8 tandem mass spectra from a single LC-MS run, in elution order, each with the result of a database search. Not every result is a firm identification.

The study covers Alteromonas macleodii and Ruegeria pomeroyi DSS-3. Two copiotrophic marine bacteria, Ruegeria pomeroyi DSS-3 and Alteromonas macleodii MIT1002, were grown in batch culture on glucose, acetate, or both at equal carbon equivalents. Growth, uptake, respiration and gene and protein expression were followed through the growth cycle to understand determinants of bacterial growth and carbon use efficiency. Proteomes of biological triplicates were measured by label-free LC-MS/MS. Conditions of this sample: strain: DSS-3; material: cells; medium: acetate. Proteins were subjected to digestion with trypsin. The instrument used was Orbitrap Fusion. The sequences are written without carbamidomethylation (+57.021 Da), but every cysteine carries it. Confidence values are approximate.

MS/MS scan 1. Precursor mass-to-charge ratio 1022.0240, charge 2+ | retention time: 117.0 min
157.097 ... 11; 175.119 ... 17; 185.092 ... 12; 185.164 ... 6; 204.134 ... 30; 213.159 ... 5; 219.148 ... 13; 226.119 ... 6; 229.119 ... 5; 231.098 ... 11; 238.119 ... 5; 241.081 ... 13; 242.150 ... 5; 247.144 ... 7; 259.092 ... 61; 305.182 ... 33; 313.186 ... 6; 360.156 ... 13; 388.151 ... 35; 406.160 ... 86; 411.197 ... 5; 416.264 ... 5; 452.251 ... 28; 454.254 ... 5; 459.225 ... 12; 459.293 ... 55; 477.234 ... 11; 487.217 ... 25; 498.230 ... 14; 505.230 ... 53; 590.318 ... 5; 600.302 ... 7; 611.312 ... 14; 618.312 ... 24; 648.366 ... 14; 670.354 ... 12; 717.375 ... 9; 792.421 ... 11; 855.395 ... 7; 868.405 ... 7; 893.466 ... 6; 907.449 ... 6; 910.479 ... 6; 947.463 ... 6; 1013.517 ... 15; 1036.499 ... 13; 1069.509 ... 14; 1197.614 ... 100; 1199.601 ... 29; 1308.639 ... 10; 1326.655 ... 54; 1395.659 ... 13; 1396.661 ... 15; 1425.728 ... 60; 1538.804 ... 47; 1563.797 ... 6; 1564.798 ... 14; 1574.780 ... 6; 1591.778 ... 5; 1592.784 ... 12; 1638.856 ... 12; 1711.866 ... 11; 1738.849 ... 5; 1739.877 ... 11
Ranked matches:
* EEFVIVEPISTEPVFTGK with a sodium ion in place of a proton (+21.982 Da) (unlocalised) (0.90)
Neutral mass: 2042.033 Da
Fragment matches:
157.097 ... 11 = none; 175.119 ... 17 = none; 185.092 ... 12 = none; 185.164 ... 6 = int. VI-CO; 204.134 ... 30 = y2+; 213.159 ... 5 = int. VI; 219.148 ... 13 = int. FV-CO; 226.119 ... 6 = none; 229.119 ... 5 = int. VE; 231.098 ... 11 = a2+; 238.119 ... 5 = none; 241.081 ... 13 = b2-H2O+; 242.150 ... 5 = none; 247.144 ... 7 = int. FV; 259.092 ... 61 = b2+; 305.182 ... 33 = y3+; 313.186 ... 6 = none; 360.156 ... 13 = none; 388.151 ... 35 = b3-H2O+; 406.160 ... 86 = b3+; 411.197 ... 5 = none; 416.264 ... 5 = none; 452.251 ... 28 = y4+; 454.254 ... 5 = none; 459.225 ... 12 = none; 459.293 ... 55 = int. FVIV; 477.234 ... 11 = a4+; 487.217 ... 25 = b4-H2O+; 498.230 ... 14 = none; 505.230 ... 53 = b4+; 590.318 ... 5 = a5+; 600.302 ... 7 = b5-H2O+; 611.312 ... 14 = none; 618.312 ... 24 = b5+; 648.366 ... 14 = y6+; 670.354 ... 12 = none; 717.375 ... 9 = b6+; 792.421 ... 11 = none; 855.395 ... 7 = none; 868.405 ... 7 = none; 893.466 ... 6 = none; 907.449 ... 6 = none; 910.479 ... 6 = none; 947.463 ... 6 = none; 1013.517 ... 15 = precursor-NH3++; 1036.499 ... 13 = none; 1069.509 ... 14 = none; 1197.614 ... 100 = y11+; 1199.601 ... 29 = none; 1308.639 ... 10 = y12-H2O+; 1326.655 ... 54 = y12+; 1395.659 ... 13 = b12+; 1396.661 ... 15 = b12+ M+1; 1425.728 ... 60 = y13+; 1538.804 ... 47 = y14+; 1563.797 ... 6 = a14+; 1564.798 ... 14 = none; 1574.780 ... 6 = none; 1591.778 ... 5 = b14+; 1592.784 ... 12 = none; 1638.856 ... 12 = none; 1711.866 ... 11 = none; 1738.849 ... 5 = b15+; 1739.877 ... 11 = none

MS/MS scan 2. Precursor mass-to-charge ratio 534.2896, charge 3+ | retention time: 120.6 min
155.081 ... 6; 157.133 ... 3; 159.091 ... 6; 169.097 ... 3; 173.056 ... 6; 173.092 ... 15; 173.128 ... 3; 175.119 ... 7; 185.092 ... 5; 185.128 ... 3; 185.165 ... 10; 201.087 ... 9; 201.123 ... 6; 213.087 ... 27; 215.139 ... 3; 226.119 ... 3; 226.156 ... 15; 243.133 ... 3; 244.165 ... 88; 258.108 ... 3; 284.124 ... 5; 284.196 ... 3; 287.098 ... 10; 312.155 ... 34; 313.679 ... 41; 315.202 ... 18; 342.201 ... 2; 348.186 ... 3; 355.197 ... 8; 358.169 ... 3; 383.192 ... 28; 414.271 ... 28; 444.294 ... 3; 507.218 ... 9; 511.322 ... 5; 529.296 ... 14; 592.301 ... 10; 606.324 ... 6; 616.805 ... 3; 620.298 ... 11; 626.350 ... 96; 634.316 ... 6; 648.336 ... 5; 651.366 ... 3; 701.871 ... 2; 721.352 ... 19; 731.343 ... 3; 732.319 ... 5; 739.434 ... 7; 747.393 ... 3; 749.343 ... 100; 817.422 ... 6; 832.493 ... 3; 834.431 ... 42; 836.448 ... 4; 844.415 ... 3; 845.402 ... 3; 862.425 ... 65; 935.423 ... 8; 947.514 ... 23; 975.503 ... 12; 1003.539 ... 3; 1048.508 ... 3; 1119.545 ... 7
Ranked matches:
* DGNVVIELLPDVAPK + a sodium ion in place of a proton (+21.982 Da) (site open) (0.90)
Neutral mass: 1599.847 Da
Fragment matches:
155.081 ... 6 = none; 157.133 ... 3 = none; 159.091 ... 6 = none; 169.097 ... 3 = int. AP; 173.056 ... 6 = b2+; 173.092 ... 15 = none; 173.128 ... 3 = none; 175.119 ... 7 = none; 185.092 ... 5 = int. PD-CO; 185.128 ... 3 = none; 185.165 ... 10 = none; 201.087 ... 9 = none; 201.123 ... 6 = none; 213.087 ... 27 = int. PD; 215.139 ... 3 = none; 226.119 ... 3 = none; 226.156 ... 15 = y2-H2O+; 243.133 ... 3 = none; 244.165 ... 88 = y2+; 258.108 ... 3 = none; 284.124 ... 5 = none; 284.196 ... 3 = none; 287.098 ... 10 = b3+; 312.155 ... 34 = int. PDV; 313.679 ... 41 = y6++; 315.202 ... 18 = y3+; 342.201 ... 2 = none; 348.186 ... 3 = none; 355.197 ... 8 = none; 358.169 ... 3 = none; 383.192 ... 28 = int. PDVA; 414.271 ... 28 = y4+; 444.294 ... 3 = none; 507.218 ... 9 = none; 511.322 ... 5 = none; 529.296 ... 14 = y5+; 592.301 ... 10 = none; 606.324 ... 6 = none; 616.805 ... 3 = none; 620.298 ... 11 = none; 626.350 ... 96 = y6+; 634.316 ... 6 = none; 648.336 ... 5 = none; 651.366 ... 3 = none; 701.871 ... 2 = none; 721.352 ... 19 = a7+; 731.343 ... 3 = none; 732.319 ... 5 = b7-NH3+; 739.434 ... 7 = y7+; 747.393 ... 3 = none; 749.343 ... 100 = b7+; 817.422 ... 6 = none; 832.493 ... 3 = none; 834.431 ... 42 = a8+; 836.448 ... 4 = none; 844.415 ... 3 = b8-H2O+; 845.402 ... 3 = b8-NH3+; 862.425 ... 65 = b8+; 935.423 ... 8 = none; 947.514 ... 23 = a9+; 975.503 ... 12 = b9+; 1003.539 ... 3 = y9+; 1048.508 ... 3 = none; 1119.545 ... 7 = none

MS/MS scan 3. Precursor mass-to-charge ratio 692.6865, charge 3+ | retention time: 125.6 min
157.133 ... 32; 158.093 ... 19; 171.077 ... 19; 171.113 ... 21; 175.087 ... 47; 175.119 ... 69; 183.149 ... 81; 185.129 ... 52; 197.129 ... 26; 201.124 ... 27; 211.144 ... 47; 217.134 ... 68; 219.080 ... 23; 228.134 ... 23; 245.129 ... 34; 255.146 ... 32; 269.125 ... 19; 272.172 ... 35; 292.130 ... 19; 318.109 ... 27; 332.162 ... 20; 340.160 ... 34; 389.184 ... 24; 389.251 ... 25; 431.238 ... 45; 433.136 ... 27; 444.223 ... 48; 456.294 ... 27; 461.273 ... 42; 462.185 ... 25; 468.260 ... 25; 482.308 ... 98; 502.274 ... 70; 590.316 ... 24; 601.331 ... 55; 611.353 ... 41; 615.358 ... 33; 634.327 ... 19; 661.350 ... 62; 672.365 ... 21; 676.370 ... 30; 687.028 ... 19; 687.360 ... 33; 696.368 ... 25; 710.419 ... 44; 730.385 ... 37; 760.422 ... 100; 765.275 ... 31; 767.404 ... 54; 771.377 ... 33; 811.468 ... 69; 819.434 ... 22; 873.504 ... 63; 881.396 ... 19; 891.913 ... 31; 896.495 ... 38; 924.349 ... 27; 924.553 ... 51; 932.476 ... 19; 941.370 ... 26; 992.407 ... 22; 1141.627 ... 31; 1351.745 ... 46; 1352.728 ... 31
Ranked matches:
* DM(ox)EMLEINPLIVAEGGSLK at M+1 (0.45)
* DMEM(ox)LEINPLIVAEGGSLK at M+1 (0.45)
Neutral mass: 2075.038 Da (M+1 peak)
Fragment matches (first sequence):
157.133 ... 32 = none; 158.093 ... 19 = none; 171.077 ... 19 = none; 171.113 ... 21 = none; 175.087 ... 47 = none; 175.119 ... 69 = none; 183.149 ... 81 = none; 185.129 ... 52 = none; 197.129 ... 26 = none; 201.124 ... 27 = none; 211.144 ... 47 = none; 217.134 ... 68 = none; 219.080 ... 23 = none; 228.134 ... 23 = none; 245.129 ... 34 = none; 255.146 ... 32 = none; 269.125 ... 19 = none; 272.172 ... 35 = none; 292.130 ... 19 = none; 318.109 ... 27 = none; 332.162 ... 20 = none; 340.160 ... 34 = none; 389.184 ... 24 = none; 389.251 ... 25 = none; 431.238 ... 45 = none; 433.136 ... 27 = none; 444.223 ... 48 = none; 456.294 ... 27 = none; 461.273 ... 42 = y5+; 462.185 ... 25 = none; 468.260 ... 25 = none; 482.308 ... 98 = none; 502.274 ... 70 = none; 590.316 ... 24 = y6+; 601.331 ... 55 = none; 611.353 ... 41 = none; 615.358 ... 33 = none; 634.327 ... 19 = none; 661.350 ... 62 = y7+; 672.365 ... 21 = none; 676.370 ... 30 = none; 687.028 ... 19 = none; 687.360 ... 33 = none; 696.368 ... 25 = none; 710.419 ... 44 = none; 730.385 ... 37 = none; 760.422 ... 100 = y8+; 765.275 ... 31 = b6+; 767.404 ... 54 = none; 771.377 ... 33 = none; 811.468 ... 69 = none; 819.434 ... 22 = none; 873.504 ... 63 = y9+; 881.396 ... 19 = none; 891.913 ... 31 = none; 896.495 ... 38 = none; 924.349 ... 27 = none; 924.553 ... 51 = none; 932.476 ... 19 = none; 941.370 ... 26 = none; 992.407 ... 22 = b8+; 1141.627 ... 31 = none; 1351.745 ... 46 = none; 1352.728 ... 31 = none

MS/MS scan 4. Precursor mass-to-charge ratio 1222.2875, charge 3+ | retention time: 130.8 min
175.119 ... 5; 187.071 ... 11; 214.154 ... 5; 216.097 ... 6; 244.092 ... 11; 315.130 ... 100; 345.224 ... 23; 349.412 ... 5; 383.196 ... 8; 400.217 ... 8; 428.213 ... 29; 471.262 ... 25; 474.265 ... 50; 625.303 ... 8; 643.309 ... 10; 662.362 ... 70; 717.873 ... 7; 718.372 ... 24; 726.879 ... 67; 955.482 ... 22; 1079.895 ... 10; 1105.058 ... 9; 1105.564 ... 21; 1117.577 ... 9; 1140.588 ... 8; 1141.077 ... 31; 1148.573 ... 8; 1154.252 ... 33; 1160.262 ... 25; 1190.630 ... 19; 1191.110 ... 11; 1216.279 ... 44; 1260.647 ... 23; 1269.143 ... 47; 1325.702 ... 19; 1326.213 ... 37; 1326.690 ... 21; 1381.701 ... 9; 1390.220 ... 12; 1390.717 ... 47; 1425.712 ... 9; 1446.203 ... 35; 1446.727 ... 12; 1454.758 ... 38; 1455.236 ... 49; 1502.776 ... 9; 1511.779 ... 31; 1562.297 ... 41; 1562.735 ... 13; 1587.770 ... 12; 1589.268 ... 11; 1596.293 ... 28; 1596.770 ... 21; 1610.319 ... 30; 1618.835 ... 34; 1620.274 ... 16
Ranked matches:
* ADQINTLEELSAVAGLESLAADEPREPVRDELGR at M+1 (0.65)
* ADQINTLEELSAVAGLETVAADEPREPVRDELGR at M+1 (0.35)
Neutral mass: 3663.841 Da (M+1 peak)
Fragment matches (first sequence):
175.119 ... 5 = y1+; 187.071 ... 11 = b2+; 214.154 ... 5 = none; 216.097 ... 6 = int. NT; 244.092 ... 11 = int. DQ; 315.130 ... 100 = b3+; 345.224 ... 23 = y3+; 349.412 ... 5 = none; 383.196 ... 8 = none; 400.217 ... 8 = a4+; 428.213 ... 29 = b4+; 471.262 ... 25 = y8++; 474.265 ... 50 = y4+; 625.303 ... 8 = b6-H2O+; 643.309 ... 10 = b6+; 662.362 ... 70 = y11++; 717.873 ... 7 = y12-H2O++; 718.372 ... 24 = y12-NH3++; 726.879 ... 67 = y12++; 955.482 ... 22 = y17++; 1079.895 ... 10 = none; 1105.058 ... 9 = y20++; 1105.564 ... 21 = y20++ M+1; 1117.577 ... 9 = none; 1140.588 ... 8 = y21++; 1141.077 ... 31 = none; 1148.573 ... 8 = none; 1154.252 ... 33 = none; 1160.262 ... 25 = none; 1190.630 ... 19 = none; 1191.110 ... 11 = none; 1216.279 ... 44 = precursor-NH3+++; 1260.647 ... 23 = y24-NH3++; 1269.143 ... 47 = y24++; 1325.702 ... 19 = y25++; 1326.213 ... 37 = y25++ M+1; 1326.690 ... 21 = none; 1381.701 ... 9 = y26-NH3++; 1390.220 ... 12 = y26++; 1390.717 ... 47 = y26++ M+1; 1425.712 ... 9 = none; 1446.203 ... 35 = y27-NH3++; 1446.727 ... 12 = none; 1454.758 ... 38 = y27++; 1455.236 ... 49 = none; 1502.776 ... 9 = y28-NH3++; 1511.779 ... 31 = none; 1562.297 ... 41 = none; 1562.735 ... 13 = none; 1587.770 ... 12 = none; 1589.268 ... 11 = none; 1596.293 ... 28 = none; 1596.770 ... 21 = none; 1610.319 ... 30 = y30-NH3++; 1618.835 ... 34 = y30++; 1620.274 ... 16 = none

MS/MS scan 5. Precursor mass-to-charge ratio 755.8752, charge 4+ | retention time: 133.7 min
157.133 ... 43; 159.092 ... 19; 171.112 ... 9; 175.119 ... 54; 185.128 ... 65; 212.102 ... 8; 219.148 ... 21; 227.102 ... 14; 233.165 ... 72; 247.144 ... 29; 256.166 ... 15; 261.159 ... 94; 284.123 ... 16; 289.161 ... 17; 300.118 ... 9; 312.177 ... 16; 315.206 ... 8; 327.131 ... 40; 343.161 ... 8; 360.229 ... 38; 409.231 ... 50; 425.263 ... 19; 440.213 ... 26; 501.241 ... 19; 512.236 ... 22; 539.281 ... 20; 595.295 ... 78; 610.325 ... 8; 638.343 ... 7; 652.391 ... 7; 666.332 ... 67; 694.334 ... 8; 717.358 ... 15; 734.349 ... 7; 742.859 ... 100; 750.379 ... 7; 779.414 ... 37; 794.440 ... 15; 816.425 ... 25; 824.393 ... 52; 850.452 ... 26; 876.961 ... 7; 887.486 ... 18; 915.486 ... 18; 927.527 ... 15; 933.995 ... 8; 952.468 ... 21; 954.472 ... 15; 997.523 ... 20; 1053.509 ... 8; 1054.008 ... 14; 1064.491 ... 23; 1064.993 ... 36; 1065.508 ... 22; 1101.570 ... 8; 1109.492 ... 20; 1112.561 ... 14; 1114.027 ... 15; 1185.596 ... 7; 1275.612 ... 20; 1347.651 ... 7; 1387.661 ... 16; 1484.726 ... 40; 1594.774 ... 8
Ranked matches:
* ALAPNDLVVPEGLDFTAYDFALAGEPHR plus a sodium ion in place of a proton (+21.982 Da), site not determined (0.90)
Neutral mass: 3019.472 Da
Fragment matches:
157.133 ... 43 = a2+; 159.092 ... 19 = none; 171.112 ... 9 = none; 175.119 ... 54 = y1+; 185.128 ... 65 = b2+; 212.102 ... 8 = none; 219.148 ... 21 = none; 227.102 ... 14 = none; 233.165 ... 72 = none; 247.144 ... 29 = none; 256.166 ... 15 = b3+; 261.159 ... 94 = none; 284.123 ... 16 = int. PEG; 289.161 ... 17 = none; 300.118 ... 9 = none; 312.177 ... 16 = y2+; 315.206 ... 8 = none; 327.131 ... 40 = int. PND; 343.161 ... 8 = int. NDL; 360.229 ... 38 = none; 409.231 ... 50 = y3+; 425.263 ... 19 = none; 440.213 ... 26 = int. PNDL; 501.241 ... 19 = none; 512.236 ... 22 = none; 539.281 ... 20 = int. PNDLV; 595.295 ... 78 = y5+; 610.325 ... 8 = none; 638.343 ... 7 = none; 652.391 ... 7 = none; 666.332 ... 67 = y6+; 694.334 ... 8 = none; 717.358 ... 15 = none; 734.349 ... 7 = none; 742.859 ... 100 = none; 750.379 ... 7 = none; 779.414 ... 37 = y7+; 794.440 ... 15 = b8+; 816.425 ... 25 = none; 824.393 ... 52 = none; 850.452 ... 26 = y8+; 876.961 ... 7 = none; 887.486 ... 18 = none; 915.486 ... 18 = none; 927.527 ... 15 = none; 933.995 ... 8 = none; 952.468 ... 21 = none; 954.472 ... 15 = none; 997.523 ... 20 = y9+; 1053.509 ... 8 = none; 1054.008 ... 14 = none; 1064.491 ... 23 = y19++; 1064.993 ... 36 = y19++ M+1; 1065.508 ... 22 = none; 1101.570 ... 8 = none; 1109.492 ... 20 = none; 1112.561 ... 14 = none; 1114.027 ... 15 = y20++; 1185.596 ... 7 = none; 1275.612 ... 20 = y11+; 1347.651 ... 7 = none; 1387.661 ... 16 = none; 1484.726 ... 40 = none; 1594.774 ... 8 = y14+

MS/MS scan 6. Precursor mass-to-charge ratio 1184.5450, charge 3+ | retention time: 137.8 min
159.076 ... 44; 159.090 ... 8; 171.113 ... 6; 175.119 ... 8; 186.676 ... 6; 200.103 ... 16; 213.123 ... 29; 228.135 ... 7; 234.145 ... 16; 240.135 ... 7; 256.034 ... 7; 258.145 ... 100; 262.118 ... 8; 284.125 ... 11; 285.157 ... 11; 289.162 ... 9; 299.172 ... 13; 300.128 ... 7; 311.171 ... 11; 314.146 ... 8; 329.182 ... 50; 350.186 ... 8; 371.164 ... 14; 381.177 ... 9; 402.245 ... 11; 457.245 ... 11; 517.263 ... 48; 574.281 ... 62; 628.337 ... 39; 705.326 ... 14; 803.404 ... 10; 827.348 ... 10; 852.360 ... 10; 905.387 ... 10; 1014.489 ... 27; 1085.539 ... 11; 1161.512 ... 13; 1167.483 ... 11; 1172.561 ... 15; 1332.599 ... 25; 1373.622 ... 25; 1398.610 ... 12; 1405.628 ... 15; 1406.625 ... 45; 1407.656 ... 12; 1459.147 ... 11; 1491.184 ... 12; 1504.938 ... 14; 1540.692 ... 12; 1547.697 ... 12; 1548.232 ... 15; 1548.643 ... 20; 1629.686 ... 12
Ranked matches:
* SAVAQNGIFNNISQLWNHNQFWEM(ox)MGPGESK at M+1 (0.70)
* SAVAQN(deam)GIFNNISQLWNHNQFWEM(ox)MGPGESK (0.10)
Neutral mass: 3550.613 Da (M+1 peak)
Fragment matches (first sequence):
159.076 ... 44 = b2+; 159.090 ... 8 = imm(W); 171.113 ... 6 = int. AV; 175.119 ... 8 = none; 186.676 ... 6 = none; 200.103 ... 16 = int. AQ; 213.123 ... 29 = none; 228.135 ... 7 = int. NI; 234.145 ... 16 = y2+; 240.135 ... 7 = b3-H2O+; 256.034 ... 7 = none; 258.145 ... 100 = b3+; 262.118 ... 8 = int. FN; 284.125 ... 11 = int. PGE; 285.157 ... 11 = int. NGI; 289.162 ... 9 = none; 299.172 ... 13 = int. VAQ; 300.128 ... 7 = int. QNG; 311.171 ... 11 = b4-H2O+; 314.146 ... 8 = int. AQN; 329.182 ... 50 = b4+; 350.186 ... 8 = none; 371.164 ... 14 = none; 381.177 ... 9 = none; 402.245 ... 11 = none; 457.245 ... 11 = b5+; 517.263 ... 48 = y5+; 574.281 ... 62 = y6+; 628.337 ... 39 = none; 705.326 ... 14 = y7+; 803.404 ... 10 = none; 827.348 ... 10 = none; 852.360 ... 10 = y8+; 905.387 ... 10 = none; 1014.489 ... 27 = none; 1085.539 ... 11 = none; 1161.512 ... 13 = y19++; 1167.483 ... 11 = y10+; 1172.561 ... 15 = none; 1332.599 ... 25 = none; 1373.622 ... 25 = y23-CH4SO++; 1398.610 ... 12 = none; 1405.628 ... 15 = y23++; 1406.625 ... 45 = none; 1407.656 ... 12 = none; 1459.147 ... 11 = none; 1491.184 ... 12 = none; 1504.938 ... 14 = none; 1540.692 ... 12 = none; 1547.697 ... 12 = y26++; 1548.232 ... 15 = none; 1548.643 ... 20 = none; 1629.686 ... 12 = none

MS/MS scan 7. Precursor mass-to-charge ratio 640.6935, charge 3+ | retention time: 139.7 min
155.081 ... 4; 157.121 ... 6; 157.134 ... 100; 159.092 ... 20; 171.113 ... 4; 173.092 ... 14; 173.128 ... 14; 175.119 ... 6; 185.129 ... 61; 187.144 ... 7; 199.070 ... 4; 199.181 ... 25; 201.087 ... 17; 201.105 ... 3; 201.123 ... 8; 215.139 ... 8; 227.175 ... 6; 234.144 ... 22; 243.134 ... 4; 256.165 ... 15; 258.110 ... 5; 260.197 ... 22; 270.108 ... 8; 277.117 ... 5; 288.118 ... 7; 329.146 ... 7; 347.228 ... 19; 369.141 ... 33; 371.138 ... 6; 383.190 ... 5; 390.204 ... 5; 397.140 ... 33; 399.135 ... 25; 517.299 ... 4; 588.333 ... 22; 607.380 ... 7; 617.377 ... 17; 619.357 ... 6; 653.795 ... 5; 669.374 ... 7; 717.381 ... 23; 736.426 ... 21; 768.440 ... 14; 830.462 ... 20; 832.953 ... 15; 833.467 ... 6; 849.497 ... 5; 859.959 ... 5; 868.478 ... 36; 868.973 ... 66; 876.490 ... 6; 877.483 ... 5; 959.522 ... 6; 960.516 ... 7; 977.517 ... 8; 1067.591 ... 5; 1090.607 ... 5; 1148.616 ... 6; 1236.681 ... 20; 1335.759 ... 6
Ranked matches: unassigned
Neutral mass: 1919.059 Da

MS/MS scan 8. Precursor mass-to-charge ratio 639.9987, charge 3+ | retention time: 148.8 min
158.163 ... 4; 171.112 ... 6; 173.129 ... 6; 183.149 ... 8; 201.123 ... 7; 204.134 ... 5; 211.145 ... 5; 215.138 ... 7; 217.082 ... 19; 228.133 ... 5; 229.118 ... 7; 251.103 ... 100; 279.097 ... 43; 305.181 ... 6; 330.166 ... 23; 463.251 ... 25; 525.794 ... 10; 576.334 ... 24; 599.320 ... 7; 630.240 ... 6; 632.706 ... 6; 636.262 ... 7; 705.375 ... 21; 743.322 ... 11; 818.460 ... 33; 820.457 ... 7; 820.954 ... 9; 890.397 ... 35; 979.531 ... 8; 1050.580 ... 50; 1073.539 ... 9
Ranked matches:
* DYLTDLFPILELGTSAK and a sodium ion in place of a proton (+21.982 Da), position not fixed by the fragments (0.90)
Neutral mass: 1916.974 Da
Fragment matches:
158.163 ... 4 = none; 171.112 ... 6 = int. LG; 173.129 ... 6 = none; 183.149 ... 8 = int. PI-CO; 201.123 ... 7 = y2-NH3+; 204.134 ... 5 = none; 211.145 ... 5 = int. PI; 215.138 ... 7 = int. LT; 217.082 ... 19 = none; 228.133 ... 5 = none; 229.118 ... 7 = none; 251.103 ... 100 = a2+; 279.097 ... 43 = b2+; 305.181 ... 6 = y3+; 330.166 ... 23 = none; 463.251 ... 25 = y5+; 525.794 ... 10 = none; 576.334 ... 24 = y6+; 599.320 ... 7 = none; 630.240 ... 6 = b5+; 632.706 ... 6 = none; 636.262 ... 7 = none; 705.375 ... 21 = y7+; 743.322 ... 11 = b6+; 818.460 ... 33 = y8+; 820.457 ... 7 = y15++; 820.954 ... 9 = y15++ M+1; 890.397 ... 35 = b7+; 979.531 ... 8 = none; 1050.580 ... 50 = none; 1073.539 ... 9 = none